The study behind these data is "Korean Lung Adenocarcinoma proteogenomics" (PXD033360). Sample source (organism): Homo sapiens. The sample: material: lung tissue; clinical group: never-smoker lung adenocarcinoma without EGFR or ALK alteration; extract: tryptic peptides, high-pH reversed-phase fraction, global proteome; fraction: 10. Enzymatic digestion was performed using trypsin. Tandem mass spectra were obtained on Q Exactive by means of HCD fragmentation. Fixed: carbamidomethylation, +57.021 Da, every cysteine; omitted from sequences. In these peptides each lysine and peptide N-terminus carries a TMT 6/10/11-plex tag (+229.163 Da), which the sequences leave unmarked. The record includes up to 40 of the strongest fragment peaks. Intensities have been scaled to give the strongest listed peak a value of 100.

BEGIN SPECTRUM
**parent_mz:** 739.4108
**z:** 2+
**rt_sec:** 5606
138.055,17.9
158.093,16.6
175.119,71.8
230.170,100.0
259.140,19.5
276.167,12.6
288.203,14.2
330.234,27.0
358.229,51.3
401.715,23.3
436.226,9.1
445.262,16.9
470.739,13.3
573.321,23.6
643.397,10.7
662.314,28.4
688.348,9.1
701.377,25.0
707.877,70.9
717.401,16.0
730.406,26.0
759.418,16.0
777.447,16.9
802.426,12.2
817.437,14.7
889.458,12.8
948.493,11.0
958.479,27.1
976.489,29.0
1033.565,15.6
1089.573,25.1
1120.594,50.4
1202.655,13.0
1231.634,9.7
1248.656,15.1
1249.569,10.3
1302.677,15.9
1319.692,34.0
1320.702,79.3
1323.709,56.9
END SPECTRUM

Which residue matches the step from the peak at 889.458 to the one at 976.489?
The gap comes to 87.031. The residue that fits is serine (S), residue mass 87.032.

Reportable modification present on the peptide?
No modifications to list.

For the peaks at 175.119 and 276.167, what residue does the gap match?
The gap amounts to 101.048; the matching residue is threonine (T) at residue mass 101.048.

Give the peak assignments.
y1: 175.12
y2: 276.17
y7: 777.45
y9: 1033.57
y10: 1120.59
b1: 358.23
b2: 445.26
b3: 573.32
b4: 701.38
b5: 802.43
b6: 889.46
b7: 976.49
b8: 1089.57
b9: 1202.66
y1-NH3: 158.09
y2-NH3: 259.14
b7-H2O: 958.48
a1: 330.23
a7: 948.49
prec-H2O^2+: 730.41
cleaved tag: 230.17

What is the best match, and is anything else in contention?
QSQQTSSLLTR - near certain

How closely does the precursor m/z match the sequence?
Theoretical m/z = 739.4122, thus error = -1.9 ppm.